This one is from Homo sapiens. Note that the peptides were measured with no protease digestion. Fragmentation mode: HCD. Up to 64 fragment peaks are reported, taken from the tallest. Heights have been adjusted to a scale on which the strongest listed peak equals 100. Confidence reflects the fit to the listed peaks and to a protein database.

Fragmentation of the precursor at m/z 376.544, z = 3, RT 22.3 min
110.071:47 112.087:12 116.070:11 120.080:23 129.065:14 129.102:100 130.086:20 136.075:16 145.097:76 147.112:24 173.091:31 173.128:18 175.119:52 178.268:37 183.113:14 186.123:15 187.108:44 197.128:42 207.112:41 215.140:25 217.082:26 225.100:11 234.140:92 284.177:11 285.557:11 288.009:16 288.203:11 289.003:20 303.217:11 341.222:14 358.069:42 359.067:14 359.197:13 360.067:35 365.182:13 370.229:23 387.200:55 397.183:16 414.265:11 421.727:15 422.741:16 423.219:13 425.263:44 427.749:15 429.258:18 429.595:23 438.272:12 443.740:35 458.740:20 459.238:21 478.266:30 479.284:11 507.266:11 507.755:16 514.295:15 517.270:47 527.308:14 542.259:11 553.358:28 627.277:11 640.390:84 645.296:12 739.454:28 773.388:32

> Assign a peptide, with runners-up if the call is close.
  TATDVSKHRL	0.99

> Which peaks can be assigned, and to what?
110.071  immonium H
112.087  immonium R-NH3
145.097  a2
173.091  b2
288.203  y2
370.229  y6 2+
425.263  y3
427.749  y7 2+
478.266  y8 2+
553.358  y4
640.390  y5
739.454  y6

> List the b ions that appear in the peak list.
b2.

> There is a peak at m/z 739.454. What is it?
The ion y6 accounts for m/z 739.454: the last 6 residues (VSKHRL), charge 1+.

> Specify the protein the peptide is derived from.
Mitogen-activated protein kinase kinase kinase 1 (MAP3K1, Q13233), residues 997 to 1006.

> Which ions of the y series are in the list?
y2, y3, y4, y5, y6, y7 and y8.